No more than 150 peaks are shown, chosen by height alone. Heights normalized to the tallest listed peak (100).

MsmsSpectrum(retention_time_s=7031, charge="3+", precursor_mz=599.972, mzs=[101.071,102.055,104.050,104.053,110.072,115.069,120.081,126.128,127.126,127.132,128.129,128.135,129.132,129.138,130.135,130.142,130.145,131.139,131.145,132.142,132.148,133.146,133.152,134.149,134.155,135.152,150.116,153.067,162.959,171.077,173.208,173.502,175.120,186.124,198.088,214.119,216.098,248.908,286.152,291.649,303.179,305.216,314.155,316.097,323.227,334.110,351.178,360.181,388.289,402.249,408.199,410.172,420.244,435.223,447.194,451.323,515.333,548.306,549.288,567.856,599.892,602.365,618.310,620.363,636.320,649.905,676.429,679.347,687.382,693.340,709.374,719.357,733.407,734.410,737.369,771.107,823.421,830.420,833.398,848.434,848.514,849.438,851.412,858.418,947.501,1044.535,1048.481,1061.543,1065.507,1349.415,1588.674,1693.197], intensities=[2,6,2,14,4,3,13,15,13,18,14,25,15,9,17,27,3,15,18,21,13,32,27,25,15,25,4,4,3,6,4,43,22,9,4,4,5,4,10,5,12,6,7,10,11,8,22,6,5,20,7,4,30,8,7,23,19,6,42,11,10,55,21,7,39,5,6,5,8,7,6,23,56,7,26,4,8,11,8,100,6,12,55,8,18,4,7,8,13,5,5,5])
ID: (tmtpro)-DESTNVDMSLVQR
Reliability: 99%
Chemical formula: C67[13C]7H125N19[15N]2O28S
Monoisotopic mass: 1796.8899 Da
Bonds covered: 12 of 12
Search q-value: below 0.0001
Species: Mus musculus
Order not shown by the fragments: none
Fragment matches:
175.120 → y1
303.179 → y2
402.249 → y3
515.333 → y4
602.365 → y5
733.407 → y6
848.434 → y7
947.501 → y8
1061.543 → y9
420.244 → b1
549.288 → b2
636.320 → b3
737.369 → b4
851.412 → b5
1065.507 → b7
286.152 → y2-NH3
830.420 → y7-H2O
618.310 → b3-H2O
719.357 → b4-H2O
833.398 → b5-H2O
1048.481 → b7-NH3
709.374 → a4
823.421 → a5
186.124 → int NV-CO
198.088 → int TN-H2O
214.119 → int NV
216.098 → int TN
316.097 → int DMS-H2O
334.110 → int DMS
447.194 → int DMSL
101.071 → Imm-Q
102.055 → Imm-E
104.053 → Imm-M
305.216 → tag ion
126.128 → tag reporter
127.126 → tag reporter
127.132 → tag reporter
128.129 → tag reporter
128.135 → tag reporter
129.132 → tag reporter
129.138 → tag reporter
130.135 → tag reporter
130.142 → tag reporter
130.145 → tag reporter
131.139 → tag reporter
131.145 → tag reporter
132.142 → tag reporter
132.148 → tag reporter
133.146 → tag reporter
133.152 → tag reporter
134.149 → tag reporter
134.155 → tag reporter
135.152 → tag reporter
734.410 → y6 13C
849.438 → y7 13C

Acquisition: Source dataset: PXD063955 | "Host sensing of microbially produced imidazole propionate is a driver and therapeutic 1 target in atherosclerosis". The sample material stems from Mus musculus. Proteins were subjected to digestion with trypsin. These are HCD spectra acquired on Orbitrap Fusion.